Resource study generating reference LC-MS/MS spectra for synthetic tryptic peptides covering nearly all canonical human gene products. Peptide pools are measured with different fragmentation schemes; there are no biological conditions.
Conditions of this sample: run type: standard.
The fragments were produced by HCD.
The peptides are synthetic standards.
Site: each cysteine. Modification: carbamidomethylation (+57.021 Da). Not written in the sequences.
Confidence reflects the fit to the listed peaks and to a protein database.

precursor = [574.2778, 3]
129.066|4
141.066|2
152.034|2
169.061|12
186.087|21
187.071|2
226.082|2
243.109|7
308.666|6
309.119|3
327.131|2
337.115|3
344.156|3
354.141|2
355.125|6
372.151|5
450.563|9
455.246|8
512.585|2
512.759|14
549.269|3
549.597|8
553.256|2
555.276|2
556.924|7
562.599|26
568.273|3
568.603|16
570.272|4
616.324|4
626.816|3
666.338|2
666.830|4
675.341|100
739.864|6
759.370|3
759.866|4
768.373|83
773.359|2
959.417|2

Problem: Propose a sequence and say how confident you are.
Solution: GQGEPLDDRHPLCAR
Chance of being right: 99%
Other contenders: nothing close

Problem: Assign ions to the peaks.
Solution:
616.324 y5
308.666 y5²⁺
455.246 y7²⁺ +RH
512.759 y8²⁺ +D
570.272 y9²⁺ +D
626.816 y10²⁺ +L
675.341 y11²⁺ +P
739.864 y12²⁺ +E
768.373 y13²⁺ +G
512.585 y13³⁺
186.087 b2 +GQ
243.109 b3 +G
372.151 b4 +E
553.256 b10²⁺
666.338 y11-H2O²⁺
666.830 y11-NH3²⁺
759.370 y13-H2O²⁺
759.866 y13-NH3²⁺
169.061 b2-NH3
226.082 b3-NH3
354.141 b4-H2O
355.125 b4-NH3
344.156 a4
568.273 prec-H2O³⁺
568.603 prec-NH3³⁺
187.071 int. GE